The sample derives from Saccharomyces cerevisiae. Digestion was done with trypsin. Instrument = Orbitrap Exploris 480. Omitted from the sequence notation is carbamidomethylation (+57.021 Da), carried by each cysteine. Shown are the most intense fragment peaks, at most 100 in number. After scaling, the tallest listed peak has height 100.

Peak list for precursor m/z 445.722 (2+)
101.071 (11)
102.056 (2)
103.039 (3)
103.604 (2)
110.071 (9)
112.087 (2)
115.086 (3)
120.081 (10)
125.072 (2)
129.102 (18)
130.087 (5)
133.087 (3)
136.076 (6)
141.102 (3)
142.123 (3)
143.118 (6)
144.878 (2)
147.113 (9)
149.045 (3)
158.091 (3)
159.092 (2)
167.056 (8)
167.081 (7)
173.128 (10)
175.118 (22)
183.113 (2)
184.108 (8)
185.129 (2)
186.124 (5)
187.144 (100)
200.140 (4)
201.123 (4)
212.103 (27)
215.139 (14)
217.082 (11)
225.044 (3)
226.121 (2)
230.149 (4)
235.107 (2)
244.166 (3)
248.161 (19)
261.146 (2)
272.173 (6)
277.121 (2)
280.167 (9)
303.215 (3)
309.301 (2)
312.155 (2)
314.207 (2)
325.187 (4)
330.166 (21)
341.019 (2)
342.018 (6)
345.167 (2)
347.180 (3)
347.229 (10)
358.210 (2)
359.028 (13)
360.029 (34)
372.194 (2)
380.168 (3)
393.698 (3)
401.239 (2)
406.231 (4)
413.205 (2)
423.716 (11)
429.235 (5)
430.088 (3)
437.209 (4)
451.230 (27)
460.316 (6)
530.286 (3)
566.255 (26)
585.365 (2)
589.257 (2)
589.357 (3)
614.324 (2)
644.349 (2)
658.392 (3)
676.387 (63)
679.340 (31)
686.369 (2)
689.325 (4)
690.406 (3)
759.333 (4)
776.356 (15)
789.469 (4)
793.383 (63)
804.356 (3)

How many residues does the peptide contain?
Its length is 7 residues.

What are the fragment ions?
{"y6+": 793.383, "y5+": 679.340, "b2+": 212.103, "y3+": 451.230, "y4+": 566.255, "y1+": 175.118, "y6-NH3+": 776.356, "immonium F": 120.081, "a2+": 184.108, "b3+": 325.187, "prec-NH3++": 437.209, "y1-NH3+": 158.091, "immonium E": 102.056, "immonium R-NH3": 112.087}

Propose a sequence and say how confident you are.
PNIDFER - 0.95

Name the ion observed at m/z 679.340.
mz=679.340; ion=y5+; description=the last 5 residues (IDFER), charge 1+